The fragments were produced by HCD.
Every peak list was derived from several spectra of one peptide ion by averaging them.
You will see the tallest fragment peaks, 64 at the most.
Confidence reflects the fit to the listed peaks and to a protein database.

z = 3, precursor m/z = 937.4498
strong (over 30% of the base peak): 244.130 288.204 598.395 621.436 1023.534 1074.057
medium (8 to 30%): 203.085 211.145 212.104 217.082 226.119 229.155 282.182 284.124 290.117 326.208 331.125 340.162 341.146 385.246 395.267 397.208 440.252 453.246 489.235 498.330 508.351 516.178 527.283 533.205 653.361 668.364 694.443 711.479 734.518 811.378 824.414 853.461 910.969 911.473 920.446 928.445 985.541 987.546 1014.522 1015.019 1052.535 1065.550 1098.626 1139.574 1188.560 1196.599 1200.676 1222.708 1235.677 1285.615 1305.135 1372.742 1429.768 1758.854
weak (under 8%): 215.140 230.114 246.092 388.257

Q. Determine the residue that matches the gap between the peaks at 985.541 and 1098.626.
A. The difference is 113.085, which corresponds to leucine or isoleucine (L/I), residue mass 113.084.

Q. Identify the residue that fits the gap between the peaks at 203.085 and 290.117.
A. Observed difference: 87.032. Matching residue: serine (S). Residue mass: 87.032.

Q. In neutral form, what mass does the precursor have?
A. The m/z less the proton mass (1.00728), all multiplied by 3, is 2809.328 Da.

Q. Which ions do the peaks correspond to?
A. 203.09 [b2]; 288.20 [y2]; 290.12 [b3]; 331.13 [internal-SEN]; 341.15 [internal-PQD]; 516.18 [b5-17]; 533.21 [b5]; 853.46 [y14^2]; 910.97 [y15^2]; 911.47 [y15^2 M+1]; 985.54 [y8]; 1014.52 [y17-18^2]; 1015.02 [y17-17^2]; 1023.53 [y17^2]; 1065.55 [y18-17^2]; 1074.06 [y18^2]; 1098.63 [y9]; 1139.57 [y19^2]; 1196.60 [y20^2]; 1235.68 [y10]; 1372.74 [y11]; 1429.77 [y12]

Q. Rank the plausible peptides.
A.
* MASENMTPQDYIGHHLNNLQLDLR	99%

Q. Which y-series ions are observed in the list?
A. y2, y8, y9, y10, y11, y12, y14, y15, y17, y18, y19 and y20.